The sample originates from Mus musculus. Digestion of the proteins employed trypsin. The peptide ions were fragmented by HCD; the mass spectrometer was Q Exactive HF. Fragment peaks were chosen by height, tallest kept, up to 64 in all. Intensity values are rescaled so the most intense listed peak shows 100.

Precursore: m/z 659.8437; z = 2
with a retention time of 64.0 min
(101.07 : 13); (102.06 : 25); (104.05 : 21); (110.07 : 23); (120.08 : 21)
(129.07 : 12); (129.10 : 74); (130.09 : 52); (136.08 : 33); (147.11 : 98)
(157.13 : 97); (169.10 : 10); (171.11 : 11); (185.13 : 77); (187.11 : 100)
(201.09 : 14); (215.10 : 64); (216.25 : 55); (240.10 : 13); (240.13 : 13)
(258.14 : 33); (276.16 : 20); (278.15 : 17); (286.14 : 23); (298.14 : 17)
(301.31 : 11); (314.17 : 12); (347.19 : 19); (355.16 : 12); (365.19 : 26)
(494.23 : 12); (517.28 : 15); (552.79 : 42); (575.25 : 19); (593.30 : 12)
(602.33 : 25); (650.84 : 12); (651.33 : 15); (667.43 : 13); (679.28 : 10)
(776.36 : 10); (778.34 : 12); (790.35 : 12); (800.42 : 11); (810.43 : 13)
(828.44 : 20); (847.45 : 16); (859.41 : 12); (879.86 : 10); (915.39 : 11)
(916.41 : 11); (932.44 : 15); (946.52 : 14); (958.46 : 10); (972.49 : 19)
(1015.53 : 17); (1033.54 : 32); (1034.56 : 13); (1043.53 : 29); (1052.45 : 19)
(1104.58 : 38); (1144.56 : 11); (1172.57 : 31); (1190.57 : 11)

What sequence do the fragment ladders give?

The neutral mass is 1317.673 Da for the 2+ precursor at m/z 659.8437.

Reading the y ions from the C-terminus, with water plus a proton (19.018) as the start:
y1 147.11: +128.09 = K
y2 276.16: +129.05 = E
y3 347.19: +71.03 = A
y ion 847.45: +500.26 = residues not identified by this step
y ion 946.52: +99.07 = V
y ion 1033.54: +87.02 = S
y ion 1104.58: +71.04 = A
What is left from the last y ion to MH+: 214.10 = a gap that could be D + V

b fragments, read from the N-terminus, starting with one proton (1.007):
b2 215.10: +214.09 = a gap that could be D + V
b3 286.14: +71.04 = A
b ion 575.25: +289.11 = residues not identified by this step
b ion 859.41: +284.16 = a gap that could be Q + R
b ion 972.49: +113.08 = L/I
b ion 1043.53: +71.04 = A
b ion 1172.57: +129.04 = E
From the final b ion to the whole peptide (MH+ minus water): 128.10 = K

Between the cleavages of b 575.25 and y 847.45, by the precursor mass: 103.01 = C

So far the sequence reads (214.09 Da)ASVC(284.16 Da)LAEK, with masses in place of the unread parts. L = Leu or Ile.

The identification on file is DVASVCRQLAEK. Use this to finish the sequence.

DV accounts for the 214.09 gap (calc. 214.095).
RQ accounts for the 284.16 gap (calc. 284.160).
Calculated mass 1317.671 Da; observed 1317.673 Da.

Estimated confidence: confident, 99%
Fragment matches: 187.11 (a2) | 147.11 (y1) | 157.13 (internal-LA-CO) | 185.13 (internal-LA) | 129.10 (y1-H2O) | 215.10 (b2) | 130.09 (y1-NH3) | 552.79 (y10++) | 1104.58 (y10) | 258.14 (a3) | 1033.54 (y9) | 1172.57 (b11) | 1043.53 (b10) | 102.06 (E immonium) | 602.33 (y11++) | 286.14 (b3) | 276.16 (y2) | 575.25 (b6) | 972.49 (b9) | 347.19 (y3) | 1015.53 (y9-H2O) | 847.45 (y7) | 517.28 (y9++) | 651.33 (parent-NH3++) | 946.52 (y8) | 201.09 (internal-AE) | 101.07 (Q immonium) | 859.41 (b8) | 650.84 (parent-H2O++) | 355.16 (b4-H2O) | 314.17 (internal-LAE) | 171.11 (internal-VA)